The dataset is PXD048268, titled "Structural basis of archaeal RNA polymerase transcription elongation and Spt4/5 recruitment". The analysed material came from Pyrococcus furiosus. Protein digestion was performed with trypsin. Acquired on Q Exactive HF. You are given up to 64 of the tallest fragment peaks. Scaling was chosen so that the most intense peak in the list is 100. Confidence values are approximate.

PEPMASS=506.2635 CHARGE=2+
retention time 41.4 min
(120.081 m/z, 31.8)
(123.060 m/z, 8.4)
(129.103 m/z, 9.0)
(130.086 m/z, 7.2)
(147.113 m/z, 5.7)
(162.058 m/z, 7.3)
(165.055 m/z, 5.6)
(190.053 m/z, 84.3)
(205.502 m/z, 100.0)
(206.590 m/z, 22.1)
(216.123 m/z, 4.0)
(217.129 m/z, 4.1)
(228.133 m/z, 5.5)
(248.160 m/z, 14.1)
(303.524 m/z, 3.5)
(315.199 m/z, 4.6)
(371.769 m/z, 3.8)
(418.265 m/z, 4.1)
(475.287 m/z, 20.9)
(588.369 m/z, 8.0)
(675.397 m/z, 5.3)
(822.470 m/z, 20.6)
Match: [+42.0106]-M[+15.9949]FSLGGLTK
Reliability: confident, 99%
Elemental formula: C45H74N10O14S
Theoretical neutral mass: 1010.5107 Da
Error: +1.8 ppm
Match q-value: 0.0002
Precursor neutral mass: 1010.512 Da
Order not fixed by the main ion series: G6-L7
Labelled peaks:
147.113  y1
248.160  y2
418.265  y4
475.287  y5
588.369  y6
675.397  y7
822.470  y8
190.053  b1
129.103  y1-H2O
130.086  y1-NH3
162.058  a1
228.133  int(LGG)
120.081  F immonium